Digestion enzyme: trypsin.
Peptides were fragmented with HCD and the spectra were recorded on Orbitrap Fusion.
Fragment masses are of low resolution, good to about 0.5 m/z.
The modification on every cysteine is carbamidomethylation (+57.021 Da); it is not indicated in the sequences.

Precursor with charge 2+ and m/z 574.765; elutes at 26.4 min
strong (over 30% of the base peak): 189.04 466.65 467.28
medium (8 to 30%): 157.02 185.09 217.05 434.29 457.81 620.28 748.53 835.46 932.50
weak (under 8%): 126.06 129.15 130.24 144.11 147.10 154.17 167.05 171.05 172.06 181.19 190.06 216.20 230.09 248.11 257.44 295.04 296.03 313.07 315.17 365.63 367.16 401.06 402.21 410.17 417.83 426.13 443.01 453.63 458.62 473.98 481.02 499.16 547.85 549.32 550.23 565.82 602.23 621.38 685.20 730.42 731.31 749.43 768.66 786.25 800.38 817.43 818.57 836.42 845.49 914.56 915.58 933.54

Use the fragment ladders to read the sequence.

A precursor at m/z 574.765 with charge 2+ means a neutral mass of 1147.515 Da.

Series: y; read from: C-terminus; start: water plus a proton (19.018):
y1 147.10: +128.08 = K/Q
y2 248.11: +101.01 = T
y3 434.29: +186.18 = W
y4 549.32: +115.03 = D
y5 620.28: +70.96 = A
y6 748.53: +128.25 = K/Q
y7 835.46: +86.93 = S
y8 932.50: +97.04 = P
Last y ion to whole peptide (MH+): 216.02 = a gap (could be D + T, or E + S, in either order)

What the steps support is <gap 216.02>PS(K/Q)ADWT(K/Q); they leave the rest open.

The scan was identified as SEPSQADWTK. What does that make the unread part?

216.02: SE, 216.075 by calculation
Peptide mass: 1147.515 Da (calculated).

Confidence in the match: 99%
Labelled peaks: 130.24 is y(1)-NH3 | 147.10 is y(1) | 189.04 is a(2) | 217.05 is b(2) | 248.11 is y(2) | 434.29 is y(3) | 457.81 is y(8)-H2O++ | 466.65 is y(8)++ | 549.32 is y(4) | 565.82 is precursor-H2O++ | 620.28 is y(5) | 621.38 is y(5) M+1 | 731.31 is y(6)-NH3 | 748.53 is y(6) | 749.43 is y(6) M+1 | 835.46 is y(7) | 836.42 is y(7) M+1 | 914.56 is y(8)-H2O | 915.58 is y(8)-H2O M+1 | 932.50 is y(8) | 933.54 is y(8) M+1